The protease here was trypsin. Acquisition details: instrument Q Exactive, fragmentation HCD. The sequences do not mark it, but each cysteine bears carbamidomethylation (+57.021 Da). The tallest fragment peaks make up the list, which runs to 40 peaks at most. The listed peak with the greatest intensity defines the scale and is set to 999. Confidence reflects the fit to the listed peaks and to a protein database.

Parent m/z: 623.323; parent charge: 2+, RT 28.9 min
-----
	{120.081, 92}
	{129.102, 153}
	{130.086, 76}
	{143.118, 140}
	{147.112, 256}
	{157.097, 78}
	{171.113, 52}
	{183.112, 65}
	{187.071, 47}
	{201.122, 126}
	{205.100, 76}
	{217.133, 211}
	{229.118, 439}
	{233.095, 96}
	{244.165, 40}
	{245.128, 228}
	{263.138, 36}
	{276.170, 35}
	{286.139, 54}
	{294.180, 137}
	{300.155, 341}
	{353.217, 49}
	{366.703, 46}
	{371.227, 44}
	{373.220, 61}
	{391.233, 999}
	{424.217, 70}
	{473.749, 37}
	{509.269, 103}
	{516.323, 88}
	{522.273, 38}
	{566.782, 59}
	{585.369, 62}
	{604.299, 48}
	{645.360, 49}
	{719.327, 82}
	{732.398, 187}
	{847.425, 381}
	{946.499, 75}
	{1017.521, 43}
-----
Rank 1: LDAVDSEVNRK
Reliability: high
Share of listed intensity explained: 53%
Order not shown by the fragments: V8-R10
Ions assigned: y1-H2O = 129.102 | y1-NH3 = 130.086 | AV-CO internal = 143.118 | y1 = 147.112 | AV internal = 171.113 | DA internal = 187.071 | a2 = 201.122 | b2 = 229.118 | DAV internal = 286.139 | b3 = 300.155 | y6++ = 366.703 | y7++ = 424.217 | y8++ = 473.749 | y9++ = 509.269 | y4 = 516.323 | y10++ = 566.782 | y5 = 645.360 | y6 = 732.398 | y7 = 847.425 | y8 = 946.499 | y9 = 1017.521